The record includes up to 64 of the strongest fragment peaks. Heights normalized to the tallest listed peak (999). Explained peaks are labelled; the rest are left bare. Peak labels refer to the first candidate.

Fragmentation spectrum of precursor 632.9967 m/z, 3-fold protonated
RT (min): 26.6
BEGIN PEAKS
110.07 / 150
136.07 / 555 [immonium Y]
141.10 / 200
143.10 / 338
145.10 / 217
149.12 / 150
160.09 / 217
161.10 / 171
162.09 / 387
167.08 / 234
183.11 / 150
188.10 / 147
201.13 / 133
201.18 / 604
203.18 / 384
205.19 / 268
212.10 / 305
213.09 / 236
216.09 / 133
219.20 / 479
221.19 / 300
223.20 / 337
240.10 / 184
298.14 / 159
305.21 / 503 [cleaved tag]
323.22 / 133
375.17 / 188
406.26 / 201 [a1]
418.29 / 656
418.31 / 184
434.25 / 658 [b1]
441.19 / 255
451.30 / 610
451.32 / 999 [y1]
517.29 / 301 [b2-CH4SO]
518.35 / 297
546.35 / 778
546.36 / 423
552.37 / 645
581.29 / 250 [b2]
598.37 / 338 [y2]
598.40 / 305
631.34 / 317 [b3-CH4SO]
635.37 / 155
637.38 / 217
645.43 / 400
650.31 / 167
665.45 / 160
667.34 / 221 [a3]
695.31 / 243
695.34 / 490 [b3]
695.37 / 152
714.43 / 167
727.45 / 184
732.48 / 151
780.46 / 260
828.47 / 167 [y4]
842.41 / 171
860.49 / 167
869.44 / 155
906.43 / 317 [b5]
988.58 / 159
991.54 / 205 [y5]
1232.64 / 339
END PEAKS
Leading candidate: (itraq8)-EM(ox)NPNYTEFK(itraq8) (confidence 90%)
Formula: C70[13C]14H129N19[15N]2O26S
Explained intensity: 29%
Cleavages seen: 7 of 9

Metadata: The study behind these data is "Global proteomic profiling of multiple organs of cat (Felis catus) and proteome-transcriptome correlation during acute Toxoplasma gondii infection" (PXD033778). The biological source of the sample is Felis catus. Sample conditions: time: 7 days post-infection. Proteolysis was carried out with trypsin. Measured on TripleTOF 5600.